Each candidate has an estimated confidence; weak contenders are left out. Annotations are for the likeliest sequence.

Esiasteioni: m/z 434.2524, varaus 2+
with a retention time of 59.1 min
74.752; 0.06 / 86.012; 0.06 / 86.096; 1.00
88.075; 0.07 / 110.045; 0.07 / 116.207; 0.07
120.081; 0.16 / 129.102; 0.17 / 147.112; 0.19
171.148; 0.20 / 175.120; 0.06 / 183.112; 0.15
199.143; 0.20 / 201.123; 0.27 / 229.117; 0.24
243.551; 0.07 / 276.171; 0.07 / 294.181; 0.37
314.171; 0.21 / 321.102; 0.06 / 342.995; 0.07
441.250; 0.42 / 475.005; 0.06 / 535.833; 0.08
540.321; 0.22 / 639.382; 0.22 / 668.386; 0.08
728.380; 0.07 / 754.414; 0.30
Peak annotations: 147.112 is y1 | 294.181 is y2 | 441.250 is y3 | 540.321 is y4 | 639.382 is y5 | 754.414 is y6 | 229.117 is b2 | 129.102 is y1-H2O | 276.171 is y2-H2O | 201.123 is a2 | 171.148 is int. VV-CO | 199.143 is int. VV | 314.171 is int. DVV | 86.096 is immonium L/I | 120.081 is immonium F
Top hit: LDVVFFK
Certainty: 0.99
PTMs: none | Molecular formula: C44H66N8O10 | Calculated mass: 866.4902 Da | Mass error: +0.1 ppm | Backbone bonds with an ion: 6 of 6 | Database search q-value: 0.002 | Protein's organism: Arabidopsis thaliana | Measured neutral mass: 866.490 Da | Termini: one end was not made by the enzyme | Residues the ladder does not order: none

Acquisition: The sample is from Arabidopsis thaliana. Sample conditions: material: seedlings; time: 1 week old; genotype: wild type; treatment: GFP-Trap pull-down; extract: GFP-Trap immunoprecipitate, on-bead digest. Proteolysis was carried out with trypsin. Fragmentation was carried out by HCD, with Orbitrap Eclipse as the instrument.